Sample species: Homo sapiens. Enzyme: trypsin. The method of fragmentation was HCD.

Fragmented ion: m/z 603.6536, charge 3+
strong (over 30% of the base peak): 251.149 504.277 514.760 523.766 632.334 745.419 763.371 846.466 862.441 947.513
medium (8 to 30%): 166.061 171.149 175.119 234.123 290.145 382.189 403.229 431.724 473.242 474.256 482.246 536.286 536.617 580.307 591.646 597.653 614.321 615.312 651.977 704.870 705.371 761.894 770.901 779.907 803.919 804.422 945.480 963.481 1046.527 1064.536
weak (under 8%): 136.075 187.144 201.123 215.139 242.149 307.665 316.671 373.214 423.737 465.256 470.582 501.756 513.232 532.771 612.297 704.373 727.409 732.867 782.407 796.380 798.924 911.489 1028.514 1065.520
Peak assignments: 175.119 (y1), 290.145 (y2), 403.229 (y3), 504.277 (y4), 632.334 (y5), 316.671 (y5++), 745.419 (y6), 373.214 (y6++), 846.466 (y7), 423.737 (y7++), 947.513 (y8), 474.256 (y8++), 779.907 (y14++), 251.149 (b2), 763.371 (b7), 382.189 (b7++), 862.441 (b8), 431.724 (b8++), 963.481 (b9), 482.246 (b9++), 1064.536 (b10), 532.771 (b10++), 614.321 (y5-H2O), 615.312 (y5-NH3), 307.665 (y5-H2O++), 727.409 (y6-H2O), 465.256 (y8-H2O++), 770.901 (y14-H2O++), 945.480 (b9-H2O), 473.242 (b9-H2O++), 1046.527 (b10-H2O), 523.766 (b10-H2O++), 580.307 (b11-H2O++), 597.653 (prec-H2O+++), 187.144 (int(TL-CO)), 201.123 (int(VT)), 215.139 (int(TL)), 242.149 (int(LQ)), 513.232 (int(PQTGE)), 612.297 (int(PQTGEV))
Peptide matches:
1) IHPQTGEVTTLQTLDR | secure, 99%
PTMs: none
Chemical formula: C77H129N23O27
Calculated monoisotopic mass: 1807.9428 Da
Precursor error: -2.1 ppm
Intensity explained: 73%
Bond coverage: 10 of 15
Protein match: Protocadherin-16 (DCHS1, Q96JQ0)
Residues: 1156-1171
Order not fixed by the main ion series: I1-H2, P3-E7